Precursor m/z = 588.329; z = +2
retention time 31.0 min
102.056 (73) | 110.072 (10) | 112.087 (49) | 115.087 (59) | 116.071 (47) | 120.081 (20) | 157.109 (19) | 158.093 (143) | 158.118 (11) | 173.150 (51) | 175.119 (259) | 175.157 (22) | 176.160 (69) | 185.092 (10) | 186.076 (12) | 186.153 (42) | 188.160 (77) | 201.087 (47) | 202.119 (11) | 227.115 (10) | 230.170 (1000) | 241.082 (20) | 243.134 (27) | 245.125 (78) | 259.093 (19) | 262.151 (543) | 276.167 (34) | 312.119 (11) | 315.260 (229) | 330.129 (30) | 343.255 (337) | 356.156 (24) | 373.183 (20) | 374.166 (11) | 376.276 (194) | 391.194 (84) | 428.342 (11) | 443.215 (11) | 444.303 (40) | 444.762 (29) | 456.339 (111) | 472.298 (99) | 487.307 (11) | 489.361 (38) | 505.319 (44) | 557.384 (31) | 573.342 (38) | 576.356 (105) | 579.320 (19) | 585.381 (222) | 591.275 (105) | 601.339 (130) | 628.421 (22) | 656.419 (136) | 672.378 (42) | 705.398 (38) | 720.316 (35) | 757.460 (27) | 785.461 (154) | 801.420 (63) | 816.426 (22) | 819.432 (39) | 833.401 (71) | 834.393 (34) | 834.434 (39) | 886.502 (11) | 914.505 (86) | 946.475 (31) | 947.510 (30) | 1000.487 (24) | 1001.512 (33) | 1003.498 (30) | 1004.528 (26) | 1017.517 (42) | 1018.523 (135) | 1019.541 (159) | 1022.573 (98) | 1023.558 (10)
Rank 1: [TMT6plex]-IIEAEESR (99%)
Modifications: a TMT 6/10/11-plex tag on the N-terminus | Chemical formula: C47[13C]4H87N12[15N]O18 | Calculated monoisotopic mass: 1174.6397 Da | Explained intensity: 65% | Bond coverage: 7 of 7
Fragment ions:
175.119: y1
262.151: y2
391.194: y3
591.275: y5
720.316: y6
833.401: y7
343.255: b1
456.339: b2
585.381: b3
656.419: b4
785.461: b5
914.505: b6
157.109: y1-H2O
158.093: y1-NH3
245.125: y2-NH3
373.183: y3-H2O
374.166: y3-NH3
315.260: a1
428.342: a2
557.384: a3
628.421: a4
579.320: precursor-H2O²⁺
201.087: int. EA
241.082: int. EE-H2O
243.134: int. IE
259.093: int. EE
312.119: int. EAE-H2O
330.129: int. EAE
443.215: int. IEAE
102.056: imm E
112.087: imm R-NH3
230.170: whole tag

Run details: The sample was obtained from Mus musculus. Conditions of this sample: strain: C57BL/6 background; material: tibialis anterior muscle; health: mixed: healthy and Duchenne muscular dystrophy models; time: 16 weeks of age; multiplexed genotypes: wild type, mdx, mdx52 (3 mice each); fraction: IEF fraction 34. The proteins were cleaved with trypsin. The measurements used Q Exactive as the mass spectrometer and HCD for fragmentation.